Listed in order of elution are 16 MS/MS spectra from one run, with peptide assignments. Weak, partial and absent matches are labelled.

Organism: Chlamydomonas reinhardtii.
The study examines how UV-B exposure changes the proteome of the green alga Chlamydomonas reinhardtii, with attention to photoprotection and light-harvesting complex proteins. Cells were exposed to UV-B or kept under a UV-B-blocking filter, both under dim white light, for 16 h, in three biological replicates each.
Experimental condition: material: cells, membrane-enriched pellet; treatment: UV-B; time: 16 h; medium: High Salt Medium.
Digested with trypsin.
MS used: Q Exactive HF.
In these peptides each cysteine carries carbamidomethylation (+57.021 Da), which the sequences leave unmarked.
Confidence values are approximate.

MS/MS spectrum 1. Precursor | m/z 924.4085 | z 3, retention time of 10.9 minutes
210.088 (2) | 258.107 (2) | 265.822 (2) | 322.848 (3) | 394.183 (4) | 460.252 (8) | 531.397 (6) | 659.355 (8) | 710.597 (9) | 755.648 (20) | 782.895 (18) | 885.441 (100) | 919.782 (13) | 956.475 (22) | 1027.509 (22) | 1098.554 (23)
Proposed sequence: GHGAAASSDDGSSAGSTGEAAAAPEAQGAQGK (60%); alternatively anything else (40%)
Fragment assignments: {"y9": 885.441, "y12": 1098.554, "y10": 956.475, "y11": 1027.509, "y5": 460.252, "b5": 394.183, "GEA internal": 258.107}

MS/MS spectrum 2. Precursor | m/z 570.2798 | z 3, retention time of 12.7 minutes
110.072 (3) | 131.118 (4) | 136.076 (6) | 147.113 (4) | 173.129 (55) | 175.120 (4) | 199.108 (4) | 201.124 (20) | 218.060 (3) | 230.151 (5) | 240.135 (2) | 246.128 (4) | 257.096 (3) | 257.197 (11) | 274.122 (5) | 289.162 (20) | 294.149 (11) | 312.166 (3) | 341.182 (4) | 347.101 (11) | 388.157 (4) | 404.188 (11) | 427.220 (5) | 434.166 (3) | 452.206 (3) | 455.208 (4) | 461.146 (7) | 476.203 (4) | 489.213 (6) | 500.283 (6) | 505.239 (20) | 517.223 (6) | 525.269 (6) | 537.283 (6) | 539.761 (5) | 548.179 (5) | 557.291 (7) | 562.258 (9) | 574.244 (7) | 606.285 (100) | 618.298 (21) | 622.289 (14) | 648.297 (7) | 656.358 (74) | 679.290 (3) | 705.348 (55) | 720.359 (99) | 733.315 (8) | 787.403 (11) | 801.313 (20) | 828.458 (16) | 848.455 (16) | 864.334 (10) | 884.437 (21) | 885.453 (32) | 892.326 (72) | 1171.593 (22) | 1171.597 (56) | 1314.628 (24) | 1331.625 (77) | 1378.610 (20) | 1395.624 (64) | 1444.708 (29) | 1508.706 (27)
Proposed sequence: TVICGENSKPSLEM[+15.9949]K (99%)
Species: Chlamydomonas reinhardtii
Order taken from the database: T1-V2, G5-E6, N7-S8, P10-E13
Fragment assignments: {"y5-NH3": 606.285, "y6": 720.359, "y12-CH4SO": 1331.625, "y6-CH4SO": 656.358, "y12": 1395.624, "y11-CH4SO": 1171.597, "a2": 173.129, "y13-CH4SO": 1444.708, "y13": 1508.706, "y11++": 618.298, "b2": 201.124, "y7": 848.455, "CGE internal": 347.101, "y2": 294.149, "CGEN internal": 461.146, "y9++": 525.269, "y2-CH4SO": 230.151, "PSLE internal": 427.220, "y1": 147.113}
Likely interfering peptide: YGSAHTDCIVTTDGGR, charge 3, m/z 570.59; its peaks: y1 175.120, y3 289.162, y4 404.188, y5 505.239, y7 705.348, b8 892.326

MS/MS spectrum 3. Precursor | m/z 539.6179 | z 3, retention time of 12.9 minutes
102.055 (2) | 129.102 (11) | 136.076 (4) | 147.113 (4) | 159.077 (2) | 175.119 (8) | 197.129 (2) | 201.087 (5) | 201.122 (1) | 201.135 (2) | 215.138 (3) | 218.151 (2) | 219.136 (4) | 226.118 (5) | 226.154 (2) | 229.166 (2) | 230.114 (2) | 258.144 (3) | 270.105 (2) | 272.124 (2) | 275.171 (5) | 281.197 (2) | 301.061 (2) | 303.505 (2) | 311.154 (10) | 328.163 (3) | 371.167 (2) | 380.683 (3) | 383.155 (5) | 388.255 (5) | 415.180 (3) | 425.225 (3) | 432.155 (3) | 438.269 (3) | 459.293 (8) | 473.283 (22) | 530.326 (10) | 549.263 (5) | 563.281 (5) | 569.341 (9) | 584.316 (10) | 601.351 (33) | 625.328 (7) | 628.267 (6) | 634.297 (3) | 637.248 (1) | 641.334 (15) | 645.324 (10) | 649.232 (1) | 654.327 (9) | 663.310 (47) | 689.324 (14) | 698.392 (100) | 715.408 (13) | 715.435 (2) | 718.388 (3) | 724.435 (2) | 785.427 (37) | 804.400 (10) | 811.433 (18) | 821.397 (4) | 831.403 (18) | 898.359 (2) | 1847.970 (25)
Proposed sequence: AKGYQDPAANAAAIQK (99%)
Species: Chlamydomonas reinhardtii
Order taken from the database: A1-D6, N10-A11
Fragment assignments: {"b6": 663.310, "b8": 831.403, "y7": 715.408, "y1-H2O": 129.102, "y5": 530.326, "y4": 459.293, "y3": 388.255, "y2": 275.171, "imm. Y": 136.076, "y1": 147.113, "y2-NH3": 258.144, "b7++": 380.683, "AANA internal": 328.163, "a3": 229.166}

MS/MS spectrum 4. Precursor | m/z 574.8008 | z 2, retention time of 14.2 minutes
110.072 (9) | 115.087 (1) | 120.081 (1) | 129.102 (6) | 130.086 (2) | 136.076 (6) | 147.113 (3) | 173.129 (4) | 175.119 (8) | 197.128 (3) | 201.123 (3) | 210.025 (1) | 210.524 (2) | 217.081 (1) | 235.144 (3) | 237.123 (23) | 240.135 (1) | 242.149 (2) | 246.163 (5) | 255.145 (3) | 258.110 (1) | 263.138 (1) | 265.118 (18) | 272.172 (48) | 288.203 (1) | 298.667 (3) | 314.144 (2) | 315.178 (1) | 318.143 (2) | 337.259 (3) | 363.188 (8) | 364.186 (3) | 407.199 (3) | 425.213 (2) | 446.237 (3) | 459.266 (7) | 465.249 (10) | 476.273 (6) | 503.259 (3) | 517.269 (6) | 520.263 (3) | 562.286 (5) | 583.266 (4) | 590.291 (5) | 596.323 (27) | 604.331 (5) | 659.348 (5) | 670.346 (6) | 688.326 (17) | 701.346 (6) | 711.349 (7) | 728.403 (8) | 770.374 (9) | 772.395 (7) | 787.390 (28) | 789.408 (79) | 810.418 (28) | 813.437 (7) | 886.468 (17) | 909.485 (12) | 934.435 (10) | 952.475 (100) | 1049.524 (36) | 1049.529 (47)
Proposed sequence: VPYGQQLTDK (99%)
Species: Chlamydomonas reinhardtii
Order taken from the database: G4-Q5, T8-D9
Fragment assignments: {"y8": 952.475, "y7": 789.408, "y9": 1049.524, "y3": 363.188, "imm. Y": 136.076, "y1-H2O": 129.102, "y4": 476.273, "y5": 604.331, "b2": 197.128, "y1": 147.113, "PYG internal": 318.143, "y1-NH3": 130.086, "GQQ internal": 314.144}

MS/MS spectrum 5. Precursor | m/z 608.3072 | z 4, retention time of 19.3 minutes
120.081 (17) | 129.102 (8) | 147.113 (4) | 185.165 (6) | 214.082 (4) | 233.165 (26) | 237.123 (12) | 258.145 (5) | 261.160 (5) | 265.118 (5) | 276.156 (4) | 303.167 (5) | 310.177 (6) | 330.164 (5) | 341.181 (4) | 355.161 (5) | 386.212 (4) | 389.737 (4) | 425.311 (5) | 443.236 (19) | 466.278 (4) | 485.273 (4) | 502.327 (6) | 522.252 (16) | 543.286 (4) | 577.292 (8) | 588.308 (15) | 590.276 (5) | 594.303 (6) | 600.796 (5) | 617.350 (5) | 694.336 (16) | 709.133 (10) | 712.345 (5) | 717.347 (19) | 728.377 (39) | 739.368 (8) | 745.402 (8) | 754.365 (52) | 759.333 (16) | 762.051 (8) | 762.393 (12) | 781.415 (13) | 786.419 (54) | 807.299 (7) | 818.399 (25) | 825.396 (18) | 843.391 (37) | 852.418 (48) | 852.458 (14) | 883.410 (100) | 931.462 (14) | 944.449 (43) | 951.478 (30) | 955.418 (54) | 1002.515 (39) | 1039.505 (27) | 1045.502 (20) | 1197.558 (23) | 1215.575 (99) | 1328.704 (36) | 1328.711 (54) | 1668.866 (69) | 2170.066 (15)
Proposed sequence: FLEDEQPKDPEQTKQDLIEK (90%)
Species: Chlamydomonas reinhardtii
Order taken from the database: F1-L2, E3-Q6, K8-D9, P10-K14
Fragment assignments: {"y14": 1668.866, "y13++": 786.419, "y6-NH3": 728.377, "b14++": 843.391, "y11": 1328.704, "a2": 233.165, "imm. F": 120.081, "y18": 2170.066, "y6": 745.402, "y1-H2O": 129.102, "b19+++": 762.051, "y4": 502.327, "y2-H2O": 258.145, "b2": 261.160, "y5": 617.350, "EQP internal": 355.161, "y1": 147.113, "PKD internal": 341.181, "KQDL internal": 485.273, "y2": 276.156, "y9-NH3++": 543.286}

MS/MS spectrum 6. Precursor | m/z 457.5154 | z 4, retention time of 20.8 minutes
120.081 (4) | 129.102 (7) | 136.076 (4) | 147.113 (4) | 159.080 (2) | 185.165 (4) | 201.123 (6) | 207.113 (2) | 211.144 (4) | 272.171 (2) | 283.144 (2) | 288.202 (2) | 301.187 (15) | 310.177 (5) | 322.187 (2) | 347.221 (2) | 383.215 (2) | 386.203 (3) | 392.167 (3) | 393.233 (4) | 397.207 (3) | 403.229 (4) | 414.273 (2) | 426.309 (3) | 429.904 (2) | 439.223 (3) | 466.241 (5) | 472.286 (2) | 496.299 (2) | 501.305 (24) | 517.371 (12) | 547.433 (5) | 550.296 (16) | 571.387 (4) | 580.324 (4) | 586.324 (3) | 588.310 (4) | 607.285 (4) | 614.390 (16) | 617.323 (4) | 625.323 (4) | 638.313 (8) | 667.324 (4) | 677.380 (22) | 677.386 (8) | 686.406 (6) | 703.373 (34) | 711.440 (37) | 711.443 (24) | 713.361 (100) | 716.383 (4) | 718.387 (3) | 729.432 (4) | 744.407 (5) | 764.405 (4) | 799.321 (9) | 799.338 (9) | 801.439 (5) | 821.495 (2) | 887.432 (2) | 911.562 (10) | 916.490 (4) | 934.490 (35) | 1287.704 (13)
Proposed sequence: LKLANPGAKPGIEVEYK (90%)
Order taken from the database: L1-A4, P6-K9, P10-I12, E13-V14
Fragment assignments: {"y8": 934.490, "y12": 1287.704, "y1-H2O": 129.102, "b14-NH3++": 686.406, "y2": 310.177, "y8-H2O": 916.490, "y5": 667.324, "y1": 147.113, "imm. Y": 136.076, "y3": 439.223, "b4": 426.309, "y12+++": 429.904}

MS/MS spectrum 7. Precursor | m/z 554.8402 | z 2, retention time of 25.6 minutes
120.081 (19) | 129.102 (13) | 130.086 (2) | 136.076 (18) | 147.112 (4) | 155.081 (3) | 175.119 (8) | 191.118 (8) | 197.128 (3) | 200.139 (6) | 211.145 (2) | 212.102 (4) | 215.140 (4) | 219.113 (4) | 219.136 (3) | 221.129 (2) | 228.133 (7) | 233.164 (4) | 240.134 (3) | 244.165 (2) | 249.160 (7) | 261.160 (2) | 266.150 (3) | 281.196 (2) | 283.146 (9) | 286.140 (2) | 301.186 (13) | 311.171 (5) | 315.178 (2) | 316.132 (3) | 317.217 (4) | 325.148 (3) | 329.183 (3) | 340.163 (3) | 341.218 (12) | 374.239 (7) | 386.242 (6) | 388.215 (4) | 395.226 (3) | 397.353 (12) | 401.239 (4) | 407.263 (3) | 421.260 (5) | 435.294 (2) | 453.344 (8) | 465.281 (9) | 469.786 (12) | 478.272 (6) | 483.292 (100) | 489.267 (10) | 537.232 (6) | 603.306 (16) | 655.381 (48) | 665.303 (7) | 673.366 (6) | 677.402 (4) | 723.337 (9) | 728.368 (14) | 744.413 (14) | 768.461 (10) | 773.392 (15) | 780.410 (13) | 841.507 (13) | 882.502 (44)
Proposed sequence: LINITAPPAAK (99%)
Species: Chlamydomonas reinhardtii
Order taken from the database: T5-A6, P8-A10
Fragment assignments: {"y5": 483.292, "y7": 655.381, "y9": 882.502, "y1-H2O": 129.102, "b3": 341.218, "y8": 768.461, "y4": 386.242, "y2-H2O": 200.139, "NIT-H2O internal": 311.171, "y1": 147.112, "APP internal": 266.150, "NIT internal": 329.183, "PAA internal": 240.134, "y1-NH3": 130.086}

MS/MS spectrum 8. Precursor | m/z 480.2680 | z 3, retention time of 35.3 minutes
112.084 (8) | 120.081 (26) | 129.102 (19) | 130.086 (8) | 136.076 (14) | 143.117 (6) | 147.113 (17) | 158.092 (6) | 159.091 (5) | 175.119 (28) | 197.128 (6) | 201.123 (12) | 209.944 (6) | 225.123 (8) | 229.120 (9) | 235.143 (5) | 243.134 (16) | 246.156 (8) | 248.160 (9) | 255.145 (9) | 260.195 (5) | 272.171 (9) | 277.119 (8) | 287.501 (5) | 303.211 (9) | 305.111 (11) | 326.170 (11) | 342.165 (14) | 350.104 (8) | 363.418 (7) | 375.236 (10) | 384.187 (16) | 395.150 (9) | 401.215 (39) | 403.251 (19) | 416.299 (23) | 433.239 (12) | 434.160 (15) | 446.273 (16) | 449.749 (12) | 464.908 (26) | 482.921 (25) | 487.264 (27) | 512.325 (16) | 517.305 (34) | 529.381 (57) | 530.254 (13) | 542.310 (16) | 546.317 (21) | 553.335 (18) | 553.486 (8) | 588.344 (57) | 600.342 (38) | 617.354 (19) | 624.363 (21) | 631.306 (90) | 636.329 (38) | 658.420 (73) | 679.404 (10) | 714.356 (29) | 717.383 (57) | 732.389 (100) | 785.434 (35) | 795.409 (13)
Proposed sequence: KVPDLAALTEPER (99%)
Species: Chlamydomonas reinhardtii
Order taken from the database: K1-L5, A6-L8, P11-E12
Fragment assignments: {"y5": 631.306, "y3": 401.215, "y1": 175.119, "b5": 553.335, "b9-H2O++": 446.273, "y3-NH3": 384.187, "y4": 530.254, "y1-NH3": 158.092}

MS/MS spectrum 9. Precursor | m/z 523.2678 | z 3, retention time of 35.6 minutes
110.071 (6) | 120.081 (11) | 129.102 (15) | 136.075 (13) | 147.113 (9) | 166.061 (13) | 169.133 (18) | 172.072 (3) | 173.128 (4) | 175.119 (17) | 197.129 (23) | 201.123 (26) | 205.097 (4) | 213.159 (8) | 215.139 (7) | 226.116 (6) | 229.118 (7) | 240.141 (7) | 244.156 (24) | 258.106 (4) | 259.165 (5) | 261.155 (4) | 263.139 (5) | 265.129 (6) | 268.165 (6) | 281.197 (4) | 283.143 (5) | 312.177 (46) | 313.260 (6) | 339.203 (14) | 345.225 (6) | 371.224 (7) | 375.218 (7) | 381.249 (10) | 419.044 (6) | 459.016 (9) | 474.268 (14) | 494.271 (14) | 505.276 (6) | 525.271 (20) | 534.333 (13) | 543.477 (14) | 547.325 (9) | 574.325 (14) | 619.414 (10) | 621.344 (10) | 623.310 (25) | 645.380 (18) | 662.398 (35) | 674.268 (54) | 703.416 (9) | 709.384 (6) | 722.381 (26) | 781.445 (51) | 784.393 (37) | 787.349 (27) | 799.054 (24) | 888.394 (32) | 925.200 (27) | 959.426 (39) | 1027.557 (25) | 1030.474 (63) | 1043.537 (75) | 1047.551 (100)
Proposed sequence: EVPVLAATLSCDHR (99%)
Species: Chlamydomonas reinhardtii
Order taken from the database: E1-V2, P3-L5, S10-D12
Fragment assignments: {"y9": 1030.474, "y5": 674.268, "b8": 781.445, "y2": 312.177, "y8": 959.426, "p++": 784.393, "y7": 888.394, "y6": 787.349, "a2": 201.123, "y1": 175.119, "PVLA internal": 381.249, "b2": 229.118, "imm. H": 110.071}

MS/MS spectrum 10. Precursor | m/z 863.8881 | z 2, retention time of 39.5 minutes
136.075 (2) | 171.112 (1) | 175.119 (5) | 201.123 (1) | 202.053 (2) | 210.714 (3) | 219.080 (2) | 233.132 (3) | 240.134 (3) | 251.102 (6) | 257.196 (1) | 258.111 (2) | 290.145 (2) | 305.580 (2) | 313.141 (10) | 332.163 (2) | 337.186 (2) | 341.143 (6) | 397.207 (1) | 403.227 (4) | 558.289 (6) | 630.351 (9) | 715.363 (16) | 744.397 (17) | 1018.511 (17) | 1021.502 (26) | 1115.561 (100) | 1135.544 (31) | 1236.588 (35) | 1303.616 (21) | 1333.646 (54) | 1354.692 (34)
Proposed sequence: DYDPTNNYNNLLDR (99%)
Species: Chlamydomonas reinhardtii
Order taken from the database: D1-D3, N7-Y8, N10-L11
Fragment assignments: {"y11": 1333.646, "y10": 1236.588, "y9": 1135.544, "y8": 1021.502, "y6": 744.397, "y5": 630.351, "a2": 251.102, "y1": 175.119, "y3": 403.227, "y2": 290.145, "imm. Y": 136.075}

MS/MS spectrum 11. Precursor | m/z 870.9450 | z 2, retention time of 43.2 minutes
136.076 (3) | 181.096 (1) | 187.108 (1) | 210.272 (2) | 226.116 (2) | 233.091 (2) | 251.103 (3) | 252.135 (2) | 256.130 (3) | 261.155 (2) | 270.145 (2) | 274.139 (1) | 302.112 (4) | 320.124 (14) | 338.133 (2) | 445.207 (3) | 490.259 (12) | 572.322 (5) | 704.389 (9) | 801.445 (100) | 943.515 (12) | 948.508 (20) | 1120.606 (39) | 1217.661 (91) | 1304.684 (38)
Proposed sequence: YSSVSPTAFPTLGTAGGK (99%)
Species: Chlamydomonas reinhardtii
Order taken from the database: Y1-S2, T7-A8, T11-L12, G13-A15, G16-K18
Fragment assignments: {"y9": 801.445, "y13": 1217.661, "y12": 1120.606, "y14": 1304.684, "y10": 948.508, "b3-H2O": 320.124, "y6": 490.259, "y8": 704.389, "b2": 251.103, "imm. Y": 136.076, "SSV-H2O internal": 256.130, "y3": 261.155, "PTA-H2O internal": 252.135, "PTA internal": 270.145, "b2-H2O": 233.091, "b3": 338.133, "SSV internal": 274.139, "y2-NH3": 187.108}

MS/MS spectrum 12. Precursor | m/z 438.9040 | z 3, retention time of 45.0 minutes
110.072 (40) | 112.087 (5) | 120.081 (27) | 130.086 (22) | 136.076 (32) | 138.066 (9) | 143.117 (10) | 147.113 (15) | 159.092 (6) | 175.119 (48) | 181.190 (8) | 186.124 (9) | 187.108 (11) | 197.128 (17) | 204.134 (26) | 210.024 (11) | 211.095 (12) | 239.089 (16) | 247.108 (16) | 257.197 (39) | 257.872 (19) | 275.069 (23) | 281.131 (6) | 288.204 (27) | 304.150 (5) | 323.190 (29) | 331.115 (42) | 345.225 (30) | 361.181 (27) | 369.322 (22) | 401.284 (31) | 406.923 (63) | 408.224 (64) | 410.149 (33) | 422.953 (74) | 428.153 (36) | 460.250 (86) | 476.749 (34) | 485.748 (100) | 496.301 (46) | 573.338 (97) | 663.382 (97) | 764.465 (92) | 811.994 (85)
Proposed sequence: AVGAPGTTSLDGLR (90%)
Species: Chlamydomonas reinhardtii
Order taken from the database: A1-S9
Fragment assignments: {"y5": 573.338, "y4": 460.250, "y1": 175.119, "y3": 345.225, "y2": 288.204, "a2": 143.117, "imm. R-NH3": 112.087}

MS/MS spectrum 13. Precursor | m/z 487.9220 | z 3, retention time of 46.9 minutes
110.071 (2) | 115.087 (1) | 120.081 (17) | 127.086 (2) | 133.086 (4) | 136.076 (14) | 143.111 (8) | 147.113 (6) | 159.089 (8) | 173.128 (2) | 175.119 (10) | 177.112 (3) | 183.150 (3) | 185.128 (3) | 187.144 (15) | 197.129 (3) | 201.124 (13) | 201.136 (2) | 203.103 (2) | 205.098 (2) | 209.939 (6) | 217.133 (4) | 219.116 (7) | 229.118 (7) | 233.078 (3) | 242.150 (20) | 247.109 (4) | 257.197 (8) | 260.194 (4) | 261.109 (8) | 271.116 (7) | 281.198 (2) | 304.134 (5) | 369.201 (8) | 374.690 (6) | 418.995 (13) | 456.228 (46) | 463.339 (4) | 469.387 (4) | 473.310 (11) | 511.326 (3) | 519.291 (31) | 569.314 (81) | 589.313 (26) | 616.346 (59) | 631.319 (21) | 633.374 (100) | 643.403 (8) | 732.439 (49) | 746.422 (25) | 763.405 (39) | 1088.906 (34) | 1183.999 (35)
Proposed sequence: M[+15.9949]VGVVEYVLSGHR (98%)
Species: Chlamydomonas reinhardtii
Order taken from the database: M1-V2, V4-E6, Y7-V8, G11-H12
Fragment assignments: {"y5": 569.314, "y4": 456.228, "b6": 631.319, "imm. Y": 136.076, "y1": 175.119, "y3": 369.201, "a2": 219.116, "b3": 304.134, "b2": 247.109, "imm. H": 110.071}

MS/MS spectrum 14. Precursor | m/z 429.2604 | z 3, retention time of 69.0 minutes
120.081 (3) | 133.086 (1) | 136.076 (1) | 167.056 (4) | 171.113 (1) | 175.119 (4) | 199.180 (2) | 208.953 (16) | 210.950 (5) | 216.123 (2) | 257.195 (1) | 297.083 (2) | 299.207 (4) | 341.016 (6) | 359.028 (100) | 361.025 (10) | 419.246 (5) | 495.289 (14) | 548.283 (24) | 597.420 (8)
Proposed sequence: KAVVNLLEMLR (90%)
Species: Chlamydomonas reinhardtii
Order taken from the database: K1-V3, V4-L7, M9-L10
Fragment assignments: {"y4": 548.283, "b5-NH3": 495.289, "y3": 419.246, "y1": 175.119, "b3": 299.207}

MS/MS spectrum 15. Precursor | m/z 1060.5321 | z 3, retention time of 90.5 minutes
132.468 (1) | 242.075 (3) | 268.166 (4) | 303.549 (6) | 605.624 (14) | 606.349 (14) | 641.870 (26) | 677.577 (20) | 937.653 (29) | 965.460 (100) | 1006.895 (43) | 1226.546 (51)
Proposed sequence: GPLFFRPSLPVALVENSETCPVSSESGFR (60%); alternatively anything else (40%)
Fragment assignments: {"y9": 965.460, "y11": 1226.546, "b12++": 641.870, "b11++": 606.349, "b3": 268.166}

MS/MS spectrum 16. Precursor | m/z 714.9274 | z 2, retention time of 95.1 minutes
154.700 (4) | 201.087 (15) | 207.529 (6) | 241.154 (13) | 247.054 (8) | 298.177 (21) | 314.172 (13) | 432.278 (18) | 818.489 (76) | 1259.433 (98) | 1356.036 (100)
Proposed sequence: AELIALPAFAALTK (90%)
Species: Chlamydomonas reinhardtii
Order taken from the database: A1-E2, I4-L6, P7-A10, A11-K14
Fragment assignments: {"y8": 818.489, "y4": 432.278, "b2": 201.087, "b3": 314.172}